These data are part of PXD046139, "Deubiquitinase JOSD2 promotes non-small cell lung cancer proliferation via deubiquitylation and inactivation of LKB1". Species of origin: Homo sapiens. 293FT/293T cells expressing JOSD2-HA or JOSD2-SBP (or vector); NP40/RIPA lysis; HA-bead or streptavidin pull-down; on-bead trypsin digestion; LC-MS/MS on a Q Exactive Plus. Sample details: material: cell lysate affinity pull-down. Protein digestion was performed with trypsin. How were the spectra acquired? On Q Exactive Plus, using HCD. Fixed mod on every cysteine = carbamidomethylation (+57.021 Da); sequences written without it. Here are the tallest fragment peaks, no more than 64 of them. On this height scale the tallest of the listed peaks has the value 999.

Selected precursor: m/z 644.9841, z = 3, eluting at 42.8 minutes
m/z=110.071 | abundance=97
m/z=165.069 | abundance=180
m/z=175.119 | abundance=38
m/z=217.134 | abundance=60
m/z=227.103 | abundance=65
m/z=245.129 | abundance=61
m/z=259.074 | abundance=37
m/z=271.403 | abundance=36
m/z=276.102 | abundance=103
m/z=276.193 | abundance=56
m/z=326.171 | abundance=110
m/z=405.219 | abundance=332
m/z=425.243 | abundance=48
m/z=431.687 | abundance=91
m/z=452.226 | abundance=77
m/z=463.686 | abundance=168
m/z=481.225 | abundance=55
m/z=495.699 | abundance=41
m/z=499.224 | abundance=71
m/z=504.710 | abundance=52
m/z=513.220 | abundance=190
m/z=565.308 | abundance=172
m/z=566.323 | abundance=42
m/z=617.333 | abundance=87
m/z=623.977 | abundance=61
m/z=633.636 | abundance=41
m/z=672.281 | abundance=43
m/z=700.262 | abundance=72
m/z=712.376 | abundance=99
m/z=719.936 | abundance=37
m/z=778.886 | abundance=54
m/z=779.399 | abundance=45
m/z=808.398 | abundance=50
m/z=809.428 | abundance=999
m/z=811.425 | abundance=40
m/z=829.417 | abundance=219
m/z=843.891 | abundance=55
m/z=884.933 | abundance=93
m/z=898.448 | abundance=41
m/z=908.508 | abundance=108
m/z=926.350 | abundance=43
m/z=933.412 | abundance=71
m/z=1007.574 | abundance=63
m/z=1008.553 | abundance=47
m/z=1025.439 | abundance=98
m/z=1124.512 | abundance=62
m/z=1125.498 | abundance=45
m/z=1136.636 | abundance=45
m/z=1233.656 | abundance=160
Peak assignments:
y1	175.119
y3	452.226
y4	565.308
y5	712.376
y6	809.428
y6++	405.219
y7	908.508
y8	1007.574
y10	1233.656
y10++	617.333
y13++	778.886
y14++	829.417
b2	276.102
b6	700.262
b8	926.350
b8++	463.686
b9	1025.439
b9++	513.220
b10	1124.512
y15-NH3++	884.933
b2-NH3	259.074
b9-NH3++	504.710
int(PF-CO)	217.134
int(PE)	227.103
int(PF)	245.129
int(PEV)	326.171
H immonium	110.071
Ranked matches: {"M[Oxidation]QTADHPEVVPFLYNR": 0.90}
Chemical formula: C86H129N23O26S | Bond coverage: 10 of 15 | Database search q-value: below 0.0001 | Protein: Death domain-associated protein 6 (DAXX, Q9UER7) | Position in protein: 76-91 | Protein's organism: Homo sapiens | Precursor neutral mass: 1931.930 Da | Residues the ladder does not order: M1-Q2, A4-H6, P7-E8, Y14-N15